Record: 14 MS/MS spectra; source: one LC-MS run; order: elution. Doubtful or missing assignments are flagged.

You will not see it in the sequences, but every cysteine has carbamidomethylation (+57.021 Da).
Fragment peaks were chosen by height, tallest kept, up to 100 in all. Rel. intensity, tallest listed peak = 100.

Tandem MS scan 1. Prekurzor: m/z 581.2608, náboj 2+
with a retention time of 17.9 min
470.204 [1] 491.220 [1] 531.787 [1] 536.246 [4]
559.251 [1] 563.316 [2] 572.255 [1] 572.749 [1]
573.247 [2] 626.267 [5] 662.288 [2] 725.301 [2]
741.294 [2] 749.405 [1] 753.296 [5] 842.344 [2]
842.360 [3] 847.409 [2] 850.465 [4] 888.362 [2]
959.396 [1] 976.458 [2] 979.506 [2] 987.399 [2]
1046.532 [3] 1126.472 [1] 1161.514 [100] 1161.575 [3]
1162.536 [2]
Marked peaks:
y5: 626.267
y6 +D: 741.294
y7 +T: 842.344
b4: 536.246
b6 +GC: 753.296
b8 +YA: 987.399
a6: 725.301
a8: 959.396
p-H2O^2: 572.255
p-NH3^2: 572.749
p: 1161.514
p-NH3^2 M+1: 573.247
Call: YRTDGCYAR
Reliability: fairly confident
Could also be: none found
Modified residues: only the fixed ones
Stretches of unproven order: Y1-R2, G5-C6, Y7-A8

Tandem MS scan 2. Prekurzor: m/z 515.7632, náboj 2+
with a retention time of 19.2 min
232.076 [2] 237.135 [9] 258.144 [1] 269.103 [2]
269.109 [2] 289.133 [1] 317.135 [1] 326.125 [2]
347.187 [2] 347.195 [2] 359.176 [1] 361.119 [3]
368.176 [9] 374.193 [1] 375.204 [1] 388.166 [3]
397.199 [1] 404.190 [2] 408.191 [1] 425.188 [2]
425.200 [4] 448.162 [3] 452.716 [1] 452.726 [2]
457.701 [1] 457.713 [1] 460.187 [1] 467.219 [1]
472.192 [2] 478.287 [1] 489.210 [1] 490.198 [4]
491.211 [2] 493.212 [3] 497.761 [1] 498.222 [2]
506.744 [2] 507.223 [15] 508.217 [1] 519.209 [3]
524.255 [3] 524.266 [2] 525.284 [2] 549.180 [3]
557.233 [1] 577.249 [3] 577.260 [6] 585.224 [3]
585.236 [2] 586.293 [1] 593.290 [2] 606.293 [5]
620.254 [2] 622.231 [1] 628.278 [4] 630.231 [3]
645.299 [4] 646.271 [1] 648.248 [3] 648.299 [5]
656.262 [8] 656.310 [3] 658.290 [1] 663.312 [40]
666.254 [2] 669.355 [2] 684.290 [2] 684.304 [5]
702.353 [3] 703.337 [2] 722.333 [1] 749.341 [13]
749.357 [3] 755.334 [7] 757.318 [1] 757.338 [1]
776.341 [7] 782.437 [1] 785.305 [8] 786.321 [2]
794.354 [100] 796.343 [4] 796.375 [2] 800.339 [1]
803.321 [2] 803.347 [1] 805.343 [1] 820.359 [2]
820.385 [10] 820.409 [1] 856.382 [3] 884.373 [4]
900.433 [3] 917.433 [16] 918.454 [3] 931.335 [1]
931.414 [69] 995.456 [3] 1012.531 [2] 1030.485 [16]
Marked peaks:
y3 +AER: 375.204
y5 +SD: 577.260
y5^2: 289.133
y6 +A: 648.299
y7 +T: 749.341
y8 +A: 820.385
y9 +P: 917.433
y8-NH3: 803.347
Call: IPATASDAER
Reliability: fairly confident
Could also be: none found
Modified residues: none
Stretches of unproven order: S6-D7, A8-R10
Probable second peptide in the scan: VHMGVCAEK [z=2] - b2 237.135, y3 347.195, b3 368.176, b4 425.200, y4 507.223, b5 524.266, y5 606.293, y6 663.312, b7 755.334, y7 794.354, b8 884.373, y8 931.414

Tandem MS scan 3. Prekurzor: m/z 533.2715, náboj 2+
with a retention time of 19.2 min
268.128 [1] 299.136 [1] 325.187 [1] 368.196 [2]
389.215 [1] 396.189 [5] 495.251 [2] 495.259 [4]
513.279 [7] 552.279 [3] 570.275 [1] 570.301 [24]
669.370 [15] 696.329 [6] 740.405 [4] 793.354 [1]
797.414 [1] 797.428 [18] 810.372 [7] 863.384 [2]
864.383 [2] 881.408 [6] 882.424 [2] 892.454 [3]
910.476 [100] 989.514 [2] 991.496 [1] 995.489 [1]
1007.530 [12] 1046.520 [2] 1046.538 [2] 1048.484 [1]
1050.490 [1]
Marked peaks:
y3 +NQK: 389.215
y6 +YGS: 696.329
y7 +N: 810.372
y8 +A: 881.408
y7-NH3: 793.354
y8-H2O: 863.384
y8-NH3: 864.383
Call: ALANYGSNQK
Reliability: fairly confident
Could also be: none found
Modified residues: none
Stretches of unproven order: A1-L2, Y5-S7, N8-K10

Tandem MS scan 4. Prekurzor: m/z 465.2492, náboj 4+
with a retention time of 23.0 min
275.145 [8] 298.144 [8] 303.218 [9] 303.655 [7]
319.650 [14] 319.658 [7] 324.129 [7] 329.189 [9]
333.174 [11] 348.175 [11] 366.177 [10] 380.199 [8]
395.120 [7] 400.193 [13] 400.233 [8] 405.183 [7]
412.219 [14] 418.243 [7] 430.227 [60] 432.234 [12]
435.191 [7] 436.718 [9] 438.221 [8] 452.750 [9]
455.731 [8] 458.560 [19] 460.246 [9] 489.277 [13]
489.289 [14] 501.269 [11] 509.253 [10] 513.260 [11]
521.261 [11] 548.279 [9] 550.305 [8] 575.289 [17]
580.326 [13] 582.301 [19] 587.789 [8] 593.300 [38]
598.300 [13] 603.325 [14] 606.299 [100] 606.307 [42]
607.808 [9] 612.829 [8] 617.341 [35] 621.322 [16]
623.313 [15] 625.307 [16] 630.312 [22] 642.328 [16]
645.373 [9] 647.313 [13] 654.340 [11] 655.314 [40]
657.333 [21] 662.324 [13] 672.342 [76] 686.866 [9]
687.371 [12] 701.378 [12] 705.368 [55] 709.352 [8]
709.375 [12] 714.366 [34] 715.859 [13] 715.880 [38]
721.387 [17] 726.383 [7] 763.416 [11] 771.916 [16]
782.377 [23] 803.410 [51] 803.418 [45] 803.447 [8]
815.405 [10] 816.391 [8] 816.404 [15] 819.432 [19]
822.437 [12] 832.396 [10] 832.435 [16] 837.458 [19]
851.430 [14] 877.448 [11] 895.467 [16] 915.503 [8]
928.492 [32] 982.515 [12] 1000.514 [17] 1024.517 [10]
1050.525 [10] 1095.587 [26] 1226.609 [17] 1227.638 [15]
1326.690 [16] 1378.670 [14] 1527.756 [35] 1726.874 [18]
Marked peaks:
y3 +DAK: 333.174
y4 +P: 430.227
y5 +Y: 593.300
y6 +K: 721.387
y12^2: 686.866
y14^2 +IG: 771.916
y16^3 +SD: 582.301
b9: 895.467
b14^2: 763.416
y4-H2O: 412.219
y5-H2O: 575.289
y7-H2O: 832.435
y11-H2O: 1226.609
y16-H2O: 1726.874
b3-H2O: 298.144
b7-NH3: 654.340
b9-H2O: 877.448
y12^2 M+1: 687.371
Call: ISDIGKGHSLEKYPDAK
Reliability: confident
Could also be: none found
Modified residues: none
Source protein: Uncharacterized protein (D1632_06415, A0A3M7L953)
Stretches of unproven order: S2-D3, I4-G5, K6-S9, L10-E11, D15-K17

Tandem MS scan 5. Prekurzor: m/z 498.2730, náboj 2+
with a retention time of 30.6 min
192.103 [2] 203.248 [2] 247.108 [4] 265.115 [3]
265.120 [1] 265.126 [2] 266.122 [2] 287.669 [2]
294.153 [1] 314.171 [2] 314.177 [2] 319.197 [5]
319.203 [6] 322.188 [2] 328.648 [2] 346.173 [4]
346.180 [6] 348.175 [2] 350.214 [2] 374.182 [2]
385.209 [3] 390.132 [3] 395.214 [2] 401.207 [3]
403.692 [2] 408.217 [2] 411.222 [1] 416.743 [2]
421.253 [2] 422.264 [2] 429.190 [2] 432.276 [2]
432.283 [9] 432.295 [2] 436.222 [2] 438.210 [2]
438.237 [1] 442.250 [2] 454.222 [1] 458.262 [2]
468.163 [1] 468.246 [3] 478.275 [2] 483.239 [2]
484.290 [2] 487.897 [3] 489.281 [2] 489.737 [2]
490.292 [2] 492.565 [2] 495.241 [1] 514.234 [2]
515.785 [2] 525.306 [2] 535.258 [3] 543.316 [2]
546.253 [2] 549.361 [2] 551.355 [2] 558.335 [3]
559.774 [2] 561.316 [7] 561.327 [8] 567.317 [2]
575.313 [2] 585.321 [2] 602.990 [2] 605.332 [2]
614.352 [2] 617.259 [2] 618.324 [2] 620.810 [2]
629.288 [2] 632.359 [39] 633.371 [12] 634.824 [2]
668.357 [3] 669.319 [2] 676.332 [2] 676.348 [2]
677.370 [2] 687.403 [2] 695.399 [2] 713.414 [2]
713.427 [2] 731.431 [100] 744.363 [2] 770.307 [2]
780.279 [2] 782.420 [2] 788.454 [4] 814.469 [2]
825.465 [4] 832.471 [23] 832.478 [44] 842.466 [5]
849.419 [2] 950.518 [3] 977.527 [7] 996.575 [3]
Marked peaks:
y3 +ATK: 319.197
y4 +L: 432.283
y5 +E: 561.327
y6 +A: 632.359
y7 +V: 731.431
y8 +T: 832.478
y8^2: 416.743
b2 +YT: 265.120
y5-H2O: 543.316
y6-H2O: 614.352
y7-H2O: 713.414
y8-H2O: 814.469
b2-H2O: 247.108
b3-H2O: 346.173
b5-H2O: 546.253
internal AEL: 314.171
internal AELA: 385.209
internal TVAE: 401.207
Call: YTVAELATK
Reliability: confident
Could also be: none found
Modified residues: none
Source protein: Uncharacterized protein (D1632_15990, A0A3M7LA20)
Stretches of unproven order: A7-K9

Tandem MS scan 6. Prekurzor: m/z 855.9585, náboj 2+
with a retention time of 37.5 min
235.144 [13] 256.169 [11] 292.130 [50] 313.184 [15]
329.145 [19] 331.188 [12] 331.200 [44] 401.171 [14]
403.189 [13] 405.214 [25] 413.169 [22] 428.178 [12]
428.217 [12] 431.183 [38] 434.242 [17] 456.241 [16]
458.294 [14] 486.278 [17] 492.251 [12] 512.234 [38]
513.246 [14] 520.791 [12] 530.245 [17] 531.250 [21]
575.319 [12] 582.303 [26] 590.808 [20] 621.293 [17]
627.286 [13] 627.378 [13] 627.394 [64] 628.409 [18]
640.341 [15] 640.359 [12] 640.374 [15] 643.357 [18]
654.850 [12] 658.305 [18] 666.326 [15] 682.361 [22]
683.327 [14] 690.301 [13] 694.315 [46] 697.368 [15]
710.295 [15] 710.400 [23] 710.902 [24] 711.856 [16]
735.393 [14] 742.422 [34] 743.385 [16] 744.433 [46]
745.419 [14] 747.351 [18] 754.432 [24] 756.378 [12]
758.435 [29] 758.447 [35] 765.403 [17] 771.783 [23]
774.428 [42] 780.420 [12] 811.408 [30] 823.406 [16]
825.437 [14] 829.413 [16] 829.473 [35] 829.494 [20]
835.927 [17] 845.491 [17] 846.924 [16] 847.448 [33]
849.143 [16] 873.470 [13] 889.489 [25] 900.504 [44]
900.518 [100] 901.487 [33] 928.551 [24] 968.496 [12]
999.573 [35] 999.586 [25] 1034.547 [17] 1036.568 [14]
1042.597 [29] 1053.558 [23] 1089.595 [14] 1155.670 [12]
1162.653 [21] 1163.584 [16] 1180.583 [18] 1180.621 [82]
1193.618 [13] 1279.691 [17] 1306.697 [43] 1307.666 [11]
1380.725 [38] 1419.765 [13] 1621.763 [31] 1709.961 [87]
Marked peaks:
y3 +PSK: 331.200
y7: 744.433
y9 +GV: 900.518
y10 +V: 999.586
y11 +Y: 1162.653
y13 +GS: 1306.697
y14^2 +L: 710.400
y15^2 +Q: 774.428
b2 +YQ: 292.130
b3 +L: 405.214
b7: 811.408
b13: 1380.725
y3-H2O: 313.184
y4-H2O: 428.217
b6-H2O: 694.315
p-NH3^2: 847.448
internal VGV: 256.169
y14^2 M+1: 710.902
Call: YQLGSYVGVGIKDPSK
Reliability: confident
Could also be: none found
Modified residues: none
Stretches of unproven order: G4-S5, G8-V9, G10-D13, P14-K16
Probable second peptide in the scan: ISETVQYFDGLGRPK [z=2] - y6 627.394, y7 742.422, y8 889.489, y10 1180.621, y11 1279.691

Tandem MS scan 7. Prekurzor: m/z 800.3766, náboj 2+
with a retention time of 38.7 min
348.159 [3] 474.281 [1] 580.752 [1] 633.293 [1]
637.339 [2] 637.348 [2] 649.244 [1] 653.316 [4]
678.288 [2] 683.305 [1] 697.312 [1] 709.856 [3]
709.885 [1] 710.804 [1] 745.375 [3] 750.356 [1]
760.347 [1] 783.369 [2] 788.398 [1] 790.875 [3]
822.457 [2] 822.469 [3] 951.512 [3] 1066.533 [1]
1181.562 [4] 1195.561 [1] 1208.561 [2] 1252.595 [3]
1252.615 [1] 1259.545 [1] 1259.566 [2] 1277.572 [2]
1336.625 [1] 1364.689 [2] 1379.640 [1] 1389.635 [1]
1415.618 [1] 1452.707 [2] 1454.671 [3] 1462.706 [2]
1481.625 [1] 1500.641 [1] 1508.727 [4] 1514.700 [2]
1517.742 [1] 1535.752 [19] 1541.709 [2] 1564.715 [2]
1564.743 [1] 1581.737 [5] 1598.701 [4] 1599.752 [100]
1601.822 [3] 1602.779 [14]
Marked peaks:
y3 +WLR: 474.281
y4 +Y: 637.348
y6 +GK: 822.457
y7 +E: 951.512
y8 +D: 1066.533
y9 +D: 1181.562
y10 +A: 1252.595
y12 +SL: 1452.707
b3 +M[+15.9949]SL: 348.159
b6 +ADD: 649.244
p: 1599.752
Call: M[+15.9949]SLADDEGKYWLR
Reliability: fairly confident
Could also be: none found
Modified residues: oxidation on M1
Source protein: T9SS C-terminal target domain-containing protein (D1632_04965, A0A3M7LFJ5)
Stretches of unproven order: S2-L3, G8-K9, W11-R13

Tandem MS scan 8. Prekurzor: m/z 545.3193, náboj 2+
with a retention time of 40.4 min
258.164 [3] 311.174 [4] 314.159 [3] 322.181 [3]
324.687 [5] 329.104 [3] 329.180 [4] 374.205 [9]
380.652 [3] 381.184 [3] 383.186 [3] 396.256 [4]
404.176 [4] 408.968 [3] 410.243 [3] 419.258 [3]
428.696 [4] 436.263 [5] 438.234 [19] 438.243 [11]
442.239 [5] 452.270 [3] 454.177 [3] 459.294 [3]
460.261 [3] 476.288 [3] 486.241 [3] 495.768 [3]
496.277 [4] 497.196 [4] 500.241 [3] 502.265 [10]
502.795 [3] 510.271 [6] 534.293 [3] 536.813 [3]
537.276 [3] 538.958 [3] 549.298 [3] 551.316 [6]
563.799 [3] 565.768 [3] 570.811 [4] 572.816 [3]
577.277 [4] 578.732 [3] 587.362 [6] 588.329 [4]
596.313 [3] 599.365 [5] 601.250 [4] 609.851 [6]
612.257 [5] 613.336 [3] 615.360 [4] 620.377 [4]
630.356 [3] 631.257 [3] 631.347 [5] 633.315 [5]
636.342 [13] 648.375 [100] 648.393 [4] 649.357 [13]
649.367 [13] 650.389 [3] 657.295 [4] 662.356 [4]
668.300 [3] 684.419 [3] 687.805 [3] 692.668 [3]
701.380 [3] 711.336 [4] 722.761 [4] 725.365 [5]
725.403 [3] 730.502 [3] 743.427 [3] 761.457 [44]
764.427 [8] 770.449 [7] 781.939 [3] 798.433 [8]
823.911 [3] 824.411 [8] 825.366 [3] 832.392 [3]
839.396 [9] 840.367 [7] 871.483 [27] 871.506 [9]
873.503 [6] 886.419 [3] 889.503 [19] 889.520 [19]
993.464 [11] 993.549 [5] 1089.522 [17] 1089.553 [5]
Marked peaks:
y3 +YQK: 438.234
y4 +I: 551.316
y5 +P: 648.375
y5^2: 324.687
y6 +L: 761.457
y7 +Q: 889.520
b3 +SLQ: 329.180
y4-NH3: 534.293
y5-NH3: 631.347
b3-H2O: 311.174
b7-NH3: 798.433
p-NH3^2: 536.813
internal PIY: 374.205
internal PIYQ: 502.265
Call: SLQLPIYQK
Reliability: confident
Could also be: none found
Modified residues: none
Stretches of unproven order: S1-L2, Y7-K9

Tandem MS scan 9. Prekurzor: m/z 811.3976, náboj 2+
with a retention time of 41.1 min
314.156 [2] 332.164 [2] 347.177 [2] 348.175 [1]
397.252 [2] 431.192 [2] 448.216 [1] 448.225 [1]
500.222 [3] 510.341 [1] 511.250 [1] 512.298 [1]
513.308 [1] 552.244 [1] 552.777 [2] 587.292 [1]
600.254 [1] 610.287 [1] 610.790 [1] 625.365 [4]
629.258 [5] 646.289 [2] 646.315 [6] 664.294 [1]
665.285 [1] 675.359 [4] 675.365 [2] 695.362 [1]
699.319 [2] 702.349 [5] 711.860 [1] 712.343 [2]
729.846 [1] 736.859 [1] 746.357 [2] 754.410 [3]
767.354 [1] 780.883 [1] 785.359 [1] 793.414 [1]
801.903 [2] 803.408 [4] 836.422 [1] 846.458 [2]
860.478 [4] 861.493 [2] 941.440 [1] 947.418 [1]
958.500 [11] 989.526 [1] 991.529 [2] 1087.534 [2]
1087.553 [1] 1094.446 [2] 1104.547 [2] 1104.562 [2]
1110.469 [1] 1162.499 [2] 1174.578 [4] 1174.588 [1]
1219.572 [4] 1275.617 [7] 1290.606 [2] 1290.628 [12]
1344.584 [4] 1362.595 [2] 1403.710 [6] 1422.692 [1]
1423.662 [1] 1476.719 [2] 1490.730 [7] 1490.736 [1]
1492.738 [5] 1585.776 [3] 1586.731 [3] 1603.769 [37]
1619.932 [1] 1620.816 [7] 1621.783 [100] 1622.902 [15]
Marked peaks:
y3 +HLK: 397.252
y4 +I: 510.341
y5 +D: 625.365
y6 +E: 754.410
y8 +FG: 958.500
y9 +E: 1087.534
y10 +S: 1174.578
y11 +T: 1275.617
y12 +F: 1422.692
y12^2: 711.860
b3 +QAF: 347.177
b4 +T: 448.216
b6 +SE: 664.294
b12: 1362.595
y7-H2O: 793.414
y13-NH3: 1476.719
b4-NH3: 431.192
b6-H2O: 646.289
b10-H2O: 1094.446
b12-H2O: 1344.584
p: 1621.783
Call: QAFTSEFGEDIHLK
Reliability: confident
Could also be: none found
Modified residues: none
Source protein: Iron-sulfur cluster carrier protein (D1632_06995, A0A3M7LCY6)
Stretches of unproven order: Q1-A2, F7-G8, L13-K14

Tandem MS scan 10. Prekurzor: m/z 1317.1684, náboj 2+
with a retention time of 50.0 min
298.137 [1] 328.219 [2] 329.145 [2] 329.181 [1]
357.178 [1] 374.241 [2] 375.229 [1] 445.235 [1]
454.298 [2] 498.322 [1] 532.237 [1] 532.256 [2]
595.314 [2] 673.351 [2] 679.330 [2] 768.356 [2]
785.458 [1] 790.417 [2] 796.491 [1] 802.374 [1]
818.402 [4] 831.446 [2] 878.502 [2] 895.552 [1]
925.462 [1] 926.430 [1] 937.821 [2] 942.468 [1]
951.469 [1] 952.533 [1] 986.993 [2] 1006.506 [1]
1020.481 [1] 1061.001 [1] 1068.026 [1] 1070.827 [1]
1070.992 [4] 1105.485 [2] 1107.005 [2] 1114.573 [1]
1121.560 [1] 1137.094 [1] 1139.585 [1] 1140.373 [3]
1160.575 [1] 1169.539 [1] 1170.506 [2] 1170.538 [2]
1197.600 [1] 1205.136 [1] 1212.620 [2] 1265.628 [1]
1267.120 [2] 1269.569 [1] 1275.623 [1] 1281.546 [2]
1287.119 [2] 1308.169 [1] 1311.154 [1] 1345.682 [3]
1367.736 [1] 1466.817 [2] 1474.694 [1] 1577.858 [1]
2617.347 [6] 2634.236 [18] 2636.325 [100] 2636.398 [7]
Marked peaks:
y4: 532.256
y5 +F: 679.330
y8 +QAK: 1006.506
y11 +PEL: 1345.682
y11^2: 673.351
b7: 818.402
p-H2O^2: 1308.169
Call: NYIVQEAPIMEPELQAKFPEMR
Reliability: tentative
Could also be: none found

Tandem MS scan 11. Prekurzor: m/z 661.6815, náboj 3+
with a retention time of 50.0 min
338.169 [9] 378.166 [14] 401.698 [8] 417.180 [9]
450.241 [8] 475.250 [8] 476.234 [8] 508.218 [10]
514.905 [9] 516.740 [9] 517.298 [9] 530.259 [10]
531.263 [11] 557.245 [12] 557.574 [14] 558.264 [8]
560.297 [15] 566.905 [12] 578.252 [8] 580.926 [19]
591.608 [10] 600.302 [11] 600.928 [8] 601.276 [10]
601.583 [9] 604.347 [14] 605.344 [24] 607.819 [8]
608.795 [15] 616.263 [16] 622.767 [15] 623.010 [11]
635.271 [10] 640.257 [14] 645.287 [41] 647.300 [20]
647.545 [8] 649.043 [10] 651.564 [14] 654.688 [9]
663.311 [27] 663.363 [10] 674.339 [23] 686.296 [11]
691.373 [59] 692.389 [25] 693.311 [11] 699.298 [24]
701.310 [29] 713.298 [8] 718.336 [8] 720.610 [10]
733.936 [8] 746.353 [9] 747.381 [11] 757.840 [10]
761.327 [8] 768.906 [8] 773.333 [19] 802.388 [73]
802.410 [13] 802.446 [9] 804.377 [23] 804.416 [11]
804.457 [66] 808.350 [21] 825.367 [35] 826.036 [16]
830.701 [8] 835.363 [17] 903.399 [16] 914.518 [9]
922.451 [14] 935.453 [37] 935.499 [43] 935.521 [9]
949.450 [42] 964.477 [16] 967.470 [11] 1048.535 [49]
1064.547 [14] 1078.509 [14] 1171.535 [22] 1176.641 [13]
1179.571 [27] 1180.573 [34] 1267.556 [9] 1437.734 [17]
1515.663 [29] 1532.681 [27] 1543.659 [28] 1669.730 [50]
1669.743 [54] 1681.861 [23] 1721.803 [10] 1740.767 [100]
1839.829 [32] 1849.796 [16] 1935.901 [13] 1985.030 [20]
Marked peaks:
y5: 604.347
y6 +S: 691.373
y7 +L: 804.457
y8 +M: 935.499
y11 +AGI: 1176.641
y15: 1681.861
b9: 935.453
b10 +I: 1048.535
b11 +M: 1179.571
b6-H2O: 674.339
b6-NH3^2: 338.169
b11 M+1: 1180.573
Call: TSIFDKDAGIMLSPNFVK
Reliability: fairly confident
Could also be: none found
Modified residues: none
Source protein: Glyceraldehyde-3-phosphate dehydrogenase (gap, A0A3M7L5I1)
Stretches of unproven order: T1-I3, F4-D7, A8-G9, P14-K18

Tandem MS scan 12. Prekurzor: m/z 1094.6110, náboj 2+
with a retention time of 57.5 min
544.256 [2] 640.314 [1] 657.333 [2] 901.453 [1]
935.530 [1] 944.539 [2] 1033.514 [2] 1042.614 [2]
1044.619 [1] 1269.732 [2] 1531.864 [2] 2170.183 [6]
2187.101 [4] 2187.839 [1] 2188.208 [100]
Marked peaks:
y9: 1042.614
y11 +NL: 1269.732
y13 +YV: 1531.864
b5: 544.256
b6 +I: 657.333
b9 +YVN: 1033.514
y16-NH3^2: 935.530
b6-NH3: 640.314
b8-H2O: 901.453
p: 2188.208
Call: MGINQIYVNLPVKDILETK
Reliability: fairly confident
Could also be: none found
Modified residues: none
Stretches of unproven order: M1-Q5, Y7-V8, P11-K19

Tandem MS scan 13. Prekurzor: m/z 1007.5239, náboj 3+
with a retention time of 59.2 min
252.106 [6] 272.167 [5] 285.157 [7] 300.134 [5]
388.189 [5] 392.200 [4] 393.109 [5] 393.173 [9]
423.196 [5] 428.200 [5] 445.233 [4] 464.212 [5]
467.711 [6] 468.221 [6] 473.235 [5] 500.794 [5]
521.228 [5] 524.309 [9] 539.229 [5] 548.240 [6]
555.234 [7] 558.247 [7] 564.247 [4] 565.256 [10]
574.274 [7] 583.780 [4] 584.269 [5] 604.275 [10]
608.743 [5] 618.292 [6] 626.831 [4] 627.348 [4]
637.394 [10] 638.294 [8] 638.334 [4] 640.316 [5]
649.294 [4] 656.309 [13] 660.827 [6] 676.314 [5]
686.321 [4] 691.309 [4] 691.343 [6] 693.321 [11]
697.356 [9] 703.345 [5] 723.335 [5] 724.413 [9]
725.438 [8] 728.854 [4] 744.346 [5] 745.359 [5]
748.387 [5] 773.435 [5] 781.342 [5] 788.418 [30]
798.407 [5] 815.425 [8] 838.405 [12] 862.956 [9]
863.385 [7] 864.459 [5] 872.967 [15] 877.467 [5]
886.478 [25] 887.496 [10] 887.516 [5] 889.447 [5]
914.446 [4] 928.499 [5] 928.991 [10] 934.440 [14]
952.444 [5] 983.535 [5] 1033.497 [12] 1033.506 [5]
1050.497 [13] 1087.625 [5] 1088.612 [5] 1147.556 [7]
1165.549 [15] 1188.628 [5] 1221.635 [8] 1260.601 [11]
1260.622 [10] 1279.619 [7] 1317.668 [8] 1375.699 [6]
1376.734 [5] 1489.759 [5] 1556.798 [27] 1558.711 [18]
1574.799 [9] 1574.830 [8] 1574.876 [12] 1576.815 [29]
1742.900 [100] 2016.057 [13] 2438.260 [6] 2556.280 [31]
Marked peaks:
y4: 524.309
y5 +I: 637.394
y6 +S: 724.413
y7 +Y: 887.496
y8^2 +L: 500.794
y10 +TS: 1188.628
y12 +GM: 1376.734
y14 +PT: 1574.799
y16 +PA: 1742.900
y17^2 +I: 928.499
b4: 393.173
b5 +A: 464.212
b6 +T: 565.256
b8 +GA: 693.321
b11 +STA: 952.444
b13 +VN: 1165.549
b15 +IP: 1375.699
y8-NH3: 983.535
y14-H2O: 1556.798
y16-H2O^2: 862.956
y24-H2O: 2438.260
b7-H2O: 604.275
b10-H2O: 863.385
b11-H2O: 934.440
b12-H2O: 1033.497
b13-H2O: 1147.556
b14-H2O: 1260.622
internal AVN: 285.157
Call: GSFTATGASTAVNIPAPTGMTSLYSITIYK
Reliability: confident
Could also be: none found
Modified residues: none
Stretches of unproven order: G1-T4, G7-A8, S9-A11, V12-N13, P17-T18, G19-M20, T21-S22, T27-K30

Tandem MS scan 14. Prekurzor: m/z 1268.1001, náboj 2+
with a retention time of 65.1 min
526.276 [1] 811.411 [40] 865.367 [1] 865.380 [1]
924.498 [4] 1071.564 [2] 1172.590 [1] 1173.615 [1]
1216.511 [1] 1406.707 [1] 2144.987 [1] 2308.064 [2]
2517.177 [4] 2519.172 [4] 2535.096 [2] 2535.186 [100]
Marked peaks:
y4: 526.276
y7 +PTS: 811.411
y8 +I: 924.498
y9 +F: 1071.564
y12 +SFT: 1406.707
y19: 2144.987
y20 +Y: 2308.064
b8: 865.367
b11 +TYS: 1216.511
p: 2535.186
Call: LNYNSGTDTYSFTFIPTSFFGR
Reliability: fairly confident
Could also be: none found
Modified residues: none
Source protein: T9SS C-terminal target domain-containing protein (D1632_01235, A0A3M7LGC4)
Stretches of unproven order: L1-N2, N4-D8, T9-Y10, F12-T13, P16-S18, F19-R22

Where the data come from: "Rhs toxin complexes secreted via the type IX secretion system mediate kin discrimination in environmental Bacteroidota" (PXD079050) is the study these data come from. The biological source of the sample is Chryseobacterium nematophagum. Experimental condition: material: culture supernatant (secreted proteins); genotype: wild type; time: overnight culture; extract: TCA precipitation. Digestion of the proteins employed trypsin. For these measurements the instrument was timsTOF HT.